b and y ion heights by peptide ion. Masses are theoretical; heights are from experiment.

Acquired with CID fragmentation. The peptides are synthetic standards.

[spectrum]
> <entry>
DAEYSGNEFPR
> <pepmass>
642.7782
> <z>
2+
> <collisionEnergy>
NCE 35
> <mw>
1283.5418
|m/z|Relative intensity [%]|annotation|
|-----|-----|-----|
|187.07|6|b2+|
|272.17|47|y2+|
|316.11|36|b3+|
|360.18|1|y6++|
|403.69|3|y7++|
|419.24|46|y3+|
|479.18|26|b4+|
|485.22|7|y8++|
|548.28|21|y4+|
|549.75|25|y9++|
|566.21|25|b5+|
|585.26|2|y10++|
|623.23|5|b6+|
|662.33|15|y5+|
|719.35|59|y6+|
|737.27|4|b7+|
|806.38|100|y7+|
|866.32|24|b8+|
|969.44|71|y8+|
|1013.38|27|b9+|
|1098.49|5|y9+|
|1110.44|2|b10+|

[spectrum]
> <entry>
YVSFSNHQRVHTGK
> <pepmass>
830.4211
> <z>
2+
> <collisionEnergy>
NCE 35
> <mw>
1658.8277
|m/z|Relative intensity [%]|annotation|
|-----|-----|-----|
|263.14|4|b2+|
|305.18|27|y3+|
|350.17|5|b3+|
|413.24|1|y7++|
|418.19|1|b7++|
|442.24|25|y4+|
|481.77|4|y8++|
|482.22|4|b8++|
|497.24|2|b4+|
|538.79|6|y9++|
|541.31|19|y5+|
|584.27|3|b5+|
|609.80|8|b10++|
|655.84|25|y11++|
|678.33|57|b11++|
|697.41|51|y6+|
|698.31|32|b6+|
|699.36|100|y12++|
|728.86|46|b12++|
|748.89|40|y13++|
|757.37|94|b13++|
|825.47|5|y7+|
|835.37|8|b7+|
|962.53|31|y8+|
|963.43|38|b8+|
|1076.57|20|y9+|
|1119.53|37|b9+|
|1163.60|13|y10+|
|1218.60|63|b10+|
|1310.67|3|y11+|
|1355.66|44|b11+|
|1397.70|7|y12+|
|1456.71|1|b12+|

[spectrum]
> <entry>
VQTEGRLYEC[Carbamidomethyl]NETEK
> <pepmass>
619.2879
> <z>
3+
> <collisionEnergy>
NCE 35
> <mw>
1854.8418
|m/z|Relative intensity [%]|annotation|
|-----|-----|-----|
|228.13|6|b2+|
|253.63|1|y4++|
|276.16|1|y2+|
|310.65|1|y5++|
|329.18|1|b3+|
|336.18|1|b6++|
|377.20|1|y3+|
|390.66|1|y6++|
|392.72|1|b7++|
|455.18|1|y7++|
|458.22|1|b4+|
|474.25|1|b8++|
|506.25|1|y4+|
|536.72|1|y8++|
|538.77|1|b9++|
|593.26|1|y9++|
|620.29|1|y5+|
|671.31|1|y10++|
|671.35|1|b6+|
|675.81|1|b11++|
|699.82|7|y11++|
|740.33|1|b12++|
|764.34|9|y12++|
|780.32|1|y6+|
|784.43|1|b7+|
|814.86|100|y13++|
|855.38|1|b14++|
|878.89|2|y14++|
|909.36|2|y7+|
|947.49|1|b8+|
|1072.43|1|y8+|
|1076.54|1|b9+|
|1185.51|1|y9+|

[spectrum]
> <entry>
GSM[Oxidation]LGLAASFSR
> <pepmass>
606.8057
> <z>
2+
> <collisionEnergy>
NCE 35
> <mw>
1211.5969
|m/z|Relative intensity [%]|annotation|
|-----|-----|-----|
|175.12|1|y1+|
|262.15|11|y2+|
|292.10|16|b3+|
|404.72|1|y8++|
|405.18|18|b4+|
|409.22|32|y3+|
|461.26|1|y9++|
|462.20|14|b5+|
|496.25|75|y4+|
|534.78|20|y10++|
|567.29|87|y5+|
|575.29|55|b6+|
|578.29|3|y11++|
|638.33|100|y6+|
|646.32|44|b7+|
|717.36|50|b8+|
|751.41|33|y7+|
|804.39|23|b9+|
|808.43|79|y8+|
|921.52|24|y9+|
|951.46|8|b10+|
|1038.49|6|b11+|
|1068.55|1|y10+|
|1155.58|1|y11+|

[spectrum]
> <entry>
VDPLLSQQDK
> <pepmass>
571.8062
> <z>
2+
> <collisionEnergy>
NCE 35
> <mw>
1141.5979
|m/z|Relative intensity [%]|annotation|
|-----|-----|-----|
|215.10|2|b2+|
|262.14|1|y2+|
|303.15|1|y5++|
|312.16|1|b3+|
|359.69|1|y6++|
|390.20|1|y3+|
|416.23|1|y7++|
|425.24|3|b4+|
|464.76|100|y8++|
|518.26|2|y4+|
|522.27|3|y9++|
|538.32|10|b5+|
|605.29|13|y5+|
|625.36|2|b6+|
|718.37|6|y6+|
|753.41|1|b7+|
|831.46|1|y7+|
|881.47|1|b8+|
|928.51|9|y8+|
|996.50|1|b9+|
|1043.54|1|y9+|

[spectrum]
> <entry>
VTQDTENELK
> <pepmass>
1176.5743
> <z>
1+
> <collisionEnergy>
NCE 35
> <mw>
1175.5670
|m/z|Relative intensity [%]|annotation|
|-----|-----|-----|
|389.24|3|y3+|
|444.21|5|b4+|
|503.28|41|y4+|
|545.26|5|b5+|
|632.33|12|y5+|
|674.30|11|b6+|
|733.37|100|y6+|
|788.34|12|b7+|
|848.40|32|y7+|
|917.38|52|b8+|
|976.46|15|y8+|
|1030.47|24|b9+|
|1077.51|14|y9+|

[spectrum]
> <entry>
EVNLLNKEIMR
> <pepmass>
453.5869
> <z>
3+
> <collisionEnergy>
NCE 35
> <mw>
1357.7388
|m/z|Relative intensity [%]|annotation|
|-----|-----|-----|
|175.12|8|y1+|
|210.13|8|y3++|
|229.12|5|b2+|
|274.65|2|y4++|
|306.16|70|y2+|
|338.69|29|y5++|
|343.16|7|b3+|
|395.72|100|y6++|
|406.24|5|b7++|
|419.24|85|y3+|
|470.76|3|b8++|
|508.80|30|y8++|
|548.29|34|y4+|
|565.82|30|y9++|
|569.33|1|b5+|
|615.36|2|y10++|
|676.38|12|y5+|
|790.42|1|y6+|
|940.51|1|b8+|

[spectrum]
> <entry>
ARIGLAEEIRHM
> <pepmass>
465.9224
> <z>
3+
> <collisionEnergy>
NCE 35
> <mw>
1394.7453
|m/z|Relative intensity [%]|annotation|
|-----|-----|-----|
|144.06|1|y2++|
|150.06|14|y1+|
|171.12|6|b3++|
|222.11|2|y3++|
|228.15|9|b2+|
|256.17|4|b5++|
|278.65|42|y4++|
|287.12|12|y2+|
|291.69|9|b6++|
|341.23|6|b3+|
|343.18|27|y5++|
|356.21|14|b7++|
|407.70|51|y6++|
|420.73|12|b8++|
|443.22|100|y7++|
|443.22|100|y3+|
|477.27|6|b9++|
|499.76|3|y8++|
|511.34|44|b5+|
|528.27|5|y9++|
|555.32|58|b10++|
|556.30|73|y4+|
|582.37|64|b6+|
|623.85|92|b11++|
|662.86|3|y11++|
|685.35|36|y5+|
|711.41|30|b7+|
|814.39|13|y6+|
|840.46|22|b8+|
|885.42|1|y7+|
|1109.64|1|b10+|
|1168.61|1|y10+|

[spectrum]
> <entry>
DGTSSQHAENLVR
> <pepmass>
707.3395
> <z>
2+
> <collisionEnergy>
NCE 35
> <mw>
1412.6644
|m/z|Relative intensity [%]|annotation|
|-----|-----|-----|
|274.10|3|b3+|
|274.19|3|y2+|
|351.20|1|y6++|
|357.15|1|b7++|
|361.14|2|b4+|
|387.27|3|y3+|
|419.73|5|y7++|
|448.17|2|b5+|
|457.19|1|b9++|
|501.31|16|y4+|
|527.28|8|y9++|
|570.75|17|b11++|
|570.79|17|y10++|
|576.23|1|b6+|
|621.32|15|y11++|
|630.36|20|y5+|
|649.83|100|y12++|
|701.39|21|y6+|
|713.28|2|b7+|
|784.32|9|b8+|
|838.45|43|y7+|
|913.36|9|b9+|
|966.51|13|y8+|
|1027.41|1|b10+|
|1053.54|9|y9+|
|1140.49|7|b11+|
|1140.58|7|y10+|
|1239.56|7|b12+|
|1241.62|1|y11+|

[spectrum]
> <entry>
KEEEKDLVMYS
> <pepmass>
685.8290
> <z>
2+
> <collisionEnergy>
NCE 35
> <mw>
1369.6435
|m/z|Relative intensity [%]|annotation|
|-----|-----|-----|
|258.14|2|b2+|
|269.11|14|y2+|
|380.18|1|b6++|
|387.19|4|b3+|
|400.15|9|y3+|
|428.22|1|y7++|
|486.26|3|b8++|
|499.22|1|y4+|
|516.23|5|b4+|
|551.78|19|b9++|
|557.26|1|y9++|
|612.31|3|y5+|
|621.78|3|y10++|
|633.31|100|b10++|
|644.33|6|b5+|
|727.33|1|y6+|
|759.35|6|b6+|
|855.43|4|y7+|
|872.44|7|b7+|
|971.50|51|b8+|
|984.47|7|y8+|
|1102.54|34|b9+|
|1113.51|5|y9+|
|1242.56|20|y10+|
|1265.61|1|b10+|

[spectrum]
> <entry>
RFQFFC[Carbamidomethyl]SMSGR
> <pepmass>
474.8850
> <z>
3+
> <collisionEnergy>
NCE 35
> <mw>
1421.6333
|m/z|Relative intensity [%]|annotation|
|-----|-----|-----|
|160.09|1|y3++|
|175.12|7|y1+|
|216.62|3|b3++|
|225.61|4|y4++|
|232.14|10|y2+|
|269.13|10|y5++|
|290.16|5|b4++|
|304.18|3|b2+|
|319.17|44|y3+|
|349.14|25|y6++|
|363.69|44|b5++|
|422.68|14|y7++|
|432.24|38|b3+|
|443.71|100|b6++|
|450.21|40|y4+|
|487.22|23|b7++|
|496.21|13|y8++|
|537.24|96|y5+|
|552.74|30|b8++|
|560.24|4|y9++|
|579.30|49|b4+|
|596.26|32|b9++|
|633.77|7|y10++|
|697.28|52|y6+|
|726.37|25|b5+|
|844.34|3|y7+|
|886.40|10|b6+|
|973.43|5|b7+|
|991.41|1|y8+|
|1104.48|1|b8+|

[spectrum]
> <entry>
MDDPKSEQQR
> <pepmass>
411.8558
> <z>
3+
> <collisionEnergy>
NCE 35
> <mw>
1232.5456
|m/z|Relative intensity [%]|annotation|
|-----|-----|-----|
|175.12|2|y1+|
|216.12|1|y3++|
|247.07|7|b2+|
|303.18|1|y2+|
|324.16|2|y5++|
|337.64|1|b6++|
|362.10|27|b3+|
|388.21|3|y6++|
|431.24|2|y3+|
|436.73|100|y7++|
|459.15|1|b4+|
|494.25|25|y8++|
|551.76|68|y9++|
|560.28|1|y4+|
|587.25|2|b5+|
|647.31|2|y5+|

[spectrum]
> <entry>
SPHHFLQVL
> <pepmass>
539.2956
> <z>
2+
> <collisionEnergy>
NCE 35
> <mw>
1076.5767
|m/z|Relative intensity [%]|annotation|
|-----|-----|-----|
|185.09|1|b2+|
|230.11|1|b4++|
|231.17|6|y2+|
|303.64|1|b5++|
|322.15|1|b3+|
|359.23|4|y3+|
|360.18|1|b6++|
|424.21|35|b7++|
|447.25|19|y7++|
|472.31|1|y4+|
|473.75|100|b8++|
|495.78|1|y8++|
|606.28|2|b5+|
|619.38|1|y5+|
|719.36|8|b6+|
|756.44|1|y6+|
|847.42|15|b7+|
|893.50|1|y7+|
|946.49|2|b8+|
|990.55|1|y8+|

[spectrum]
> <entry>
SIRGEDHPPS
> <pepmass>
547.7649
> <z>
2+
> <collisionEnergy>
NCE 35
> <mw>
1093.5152
|m/z|Relative intensity [%]|annotation|
|-----|-----|-----|
|201.12|1|b2+|
|203.10|15|y2+|
|300.16|68|y3+|
|329.66|1|b6++|
|357.22|1|b3+|
|398.19|11|b7++|
|414.25|1|b4+|
|437.21|4|y4+|
|446.72|10|b8++|
|447.71|4|y8++|
|495.24|3|b9++|
|504.25|2|y9++|
|543.29|1|b5+|
|552.24|1|y5+|
|658.32|15|b6+|
|681.28|1|y6+|
|738.31|1|y7+|
|795.37|100|b7+|
|892.43|1|b8+|
|894.41|1|y8+|
|1007.49|1|y9+|